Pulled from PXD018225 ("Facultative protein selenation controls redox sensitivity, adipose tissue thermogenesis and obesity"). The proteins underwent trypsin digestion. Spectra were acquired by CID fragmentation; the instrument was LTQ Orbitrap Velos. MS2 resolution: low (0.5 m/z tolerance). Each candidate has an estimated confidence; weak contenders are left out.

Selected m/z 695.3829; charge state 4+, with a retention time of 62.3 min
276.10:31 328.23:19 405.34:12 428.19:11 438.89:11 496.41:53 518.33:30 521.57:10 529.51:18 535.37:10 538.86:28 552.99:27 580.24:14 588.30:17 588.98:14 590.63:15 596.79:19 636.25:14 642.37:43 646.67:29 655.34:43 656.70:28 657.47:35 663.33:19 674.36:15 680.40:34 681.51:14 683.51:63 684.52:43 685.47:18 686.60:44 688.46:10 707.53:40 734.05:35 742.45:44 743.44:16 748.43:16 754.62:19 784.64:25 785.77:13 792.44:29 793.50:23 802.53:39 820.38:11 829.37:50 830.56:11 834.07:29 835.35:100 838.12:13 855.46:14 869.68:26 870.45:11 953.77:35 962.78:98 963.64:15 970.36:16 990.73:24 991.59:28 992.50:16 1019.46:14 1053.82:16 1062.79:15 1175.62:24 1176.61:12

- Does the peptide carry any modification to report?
  Yes, it carries a TMT 6/10/11-plex tag on the N-terminus.

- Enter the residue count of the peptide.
  Residues: 23.

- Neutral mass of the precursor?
  With 1.00728 as the proton mass, (m/z − 1.00728) × 4 = 2777.502 Da.

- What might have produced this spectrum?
  (tmt)-RLTLYDIAHTPGVAADLSHIETR (very high)

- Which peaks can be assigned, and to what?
    276.10 y2
  405.34 y3
  518.33 y4
  655.34 y5
  328.23 y5++
  742.45 y6
  855.46 y7
  683.51 y13++
  734.05 y14++
  802.53 y15++
  838.12 y16++
  438.89 b5++
  991.59 b6
  496.41 b6++
  1175.62 b8
  588.30 b8++
  707.53 b10++
  784.64 b12++
  834.07 b13++
  869.68 b14++
  962.78 b16++
  642.37 b16+++
  1062.79 b18++
  835.35 b21+++
  953.77 b16-H2O++
  1053.82 b18-H2O++
  743.44 y6 13C
  992.50 b6 13C
  1176.61 b8 13C

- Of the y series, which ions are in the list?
  y2, y3, y4, y5, y6, y7, y13, y14, y15 and y16.

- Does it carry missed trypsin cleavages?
  The peptide has 1, after R1.

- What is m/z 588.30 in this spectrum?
  The peak at m/z 588.30 comes from b8++, that is, the first 8 residues (RLTLYDIA), charge 2+.

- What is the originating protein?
  Malate dehydrogenase, mitochondrial (Mdh2, P08249), residues 52 to 74.